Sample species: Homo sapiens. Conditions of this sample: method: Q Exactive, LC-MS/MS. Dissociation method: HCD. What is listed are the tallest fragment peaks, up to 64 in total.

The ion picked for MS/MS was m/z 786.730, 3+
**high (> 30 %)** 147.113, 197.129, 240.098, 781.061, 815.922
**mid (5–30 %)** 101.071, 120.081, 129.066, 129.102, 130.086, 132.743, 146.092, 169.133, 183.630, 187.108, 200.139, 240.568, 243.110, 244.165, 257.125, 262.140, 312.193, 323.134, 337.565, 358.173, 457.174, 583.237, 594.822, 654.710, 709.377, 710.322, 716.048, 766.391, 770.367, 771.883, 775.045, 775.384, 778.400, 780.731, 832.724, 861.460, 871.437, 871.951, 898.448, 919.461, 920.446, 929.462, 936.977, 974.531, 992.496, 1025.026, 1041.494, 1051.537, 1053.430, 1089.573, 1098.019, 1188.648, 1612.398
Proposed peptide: QQTQNQVDEVVDIMRVNVDK
Conf.: very strong, 99%
Next best: none close
Modifications: none
Elemental formula: C97H164N30O36S
Calculated monoisotopic mass: 2357.1645 Da
From protein: Vesicle-associated membrane protein 3 (VAMP3, Q15836)
Location: 16-35
Species: Homo sapiens
Identified fragments:
ion	m/z
a1	101.071
y1-H2O	129.102
y1-NH3	130.086
y1	147.113
b2-NH3	240.098
internal QN	243.110
b2	257.125
y2	262.140
b3	358.173
y10²⁺	594.822
b6-H2O	710.322
y13²⁺	766.391
p-H2O³⁺	780.731
p-NH3³⁺	781.061
y14²⁺	815.922
y7	861.460
y15-NH3²⁺	871.437
y16²⁺	936.977
y8	974.531
y17-NH3²⁺	992.496
y18²⁺	1051.537
y9	1089.573
b19-NH3²⁺	1098.019
y10	1188.648